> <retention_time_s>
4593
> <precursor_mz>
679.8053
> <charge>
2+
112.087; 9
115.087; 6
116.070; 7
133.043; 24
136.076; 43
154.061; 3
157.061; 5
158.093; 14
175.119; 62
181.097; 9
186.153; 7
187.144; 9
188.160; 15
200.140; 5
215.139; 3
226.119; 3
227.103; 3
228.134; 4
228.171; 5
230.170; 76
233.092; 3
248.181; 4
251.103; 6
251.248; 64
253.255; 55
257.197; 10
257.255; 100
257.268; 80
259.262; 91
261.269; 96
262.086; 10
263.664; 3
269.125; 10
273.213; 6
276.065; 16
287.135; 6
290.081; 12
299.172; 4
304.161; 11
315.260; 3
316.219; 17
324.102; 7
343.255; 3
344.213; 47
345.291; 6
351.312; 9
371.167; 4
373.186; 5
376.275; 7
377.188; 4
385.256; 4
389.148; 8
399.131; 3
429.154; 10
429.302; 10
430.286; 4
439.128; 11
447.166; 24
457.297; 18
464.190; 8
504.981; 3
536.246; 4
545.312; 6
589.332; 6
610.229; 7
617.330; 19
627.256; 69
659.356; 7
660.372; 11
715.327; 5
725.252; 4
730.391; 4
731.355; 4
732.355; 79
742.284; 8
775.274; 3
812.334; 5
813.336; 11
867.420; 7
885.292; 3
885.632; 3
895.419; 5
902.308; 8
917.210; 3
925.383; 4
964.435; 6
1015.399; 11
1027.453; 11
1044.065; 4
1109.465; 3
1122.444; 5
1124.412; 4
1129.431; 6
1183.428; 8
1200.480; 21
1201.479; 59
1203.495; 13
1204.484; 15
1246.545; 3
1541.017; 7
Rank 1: [TMT6plex]-NLC[Carbamidomethyl]DYC[Carbamidomethyl]ER (0.99)
Chemical formula: C52[13C]4H88N15[15N]O19S2 | Calculated mass: 1357.5958 Da | Mass error: +0.2 ppm | Explained intensity: 39% | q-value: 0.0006 | Precursor neutral mass: 1357.596 Da | Order not shown by the fragments: none
Peaks accounted for: b_4 at 732.355; whole tag at 230.170; y_4 at 627.256; y_1 at 175.119; b_1 at 344.213; immonium Y at 136.076; immonium C(cam) at 133.043; y_3-NH3 at 447.166; b_3 at 617.330; b_2 at 457.297; a_1 at 316.219; y_1-NH3 at 158.093; y_2 at 304.161; internal C[Carbamidomethyl]DY at 439.128; y_7 at 1015.399; a_2 at 429.302; immonium R-NH3 at 112.087; y_6 at 902.308; y_5 at 742.284; internal LC[Carbamidomethyl]D at 389.148; y_3 at 464.190; a_5 at 867.420; y_4-NH3 at 610.229; y_2-NH3 at 287.135; a_3 at 589.332; b_5 at 895.419; b_4-NH3 at 715.327; y_5-NH3 at 725.252; y_6-NH3 at 885.292

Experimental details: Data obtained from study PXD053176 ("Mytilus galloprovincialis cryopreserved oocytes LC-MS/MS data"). Organism of origin: Mytilus galloprovincialis. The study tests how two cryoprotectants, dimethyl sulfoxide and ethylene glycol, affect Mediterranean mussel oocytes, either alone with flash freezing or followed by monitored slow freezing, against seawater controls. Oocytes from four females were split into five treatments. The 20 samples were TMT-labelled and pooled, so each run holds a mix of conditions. Proteolytic enzyme: trypsin. Instrument of acquisition: LTQ Orbitrap Elite.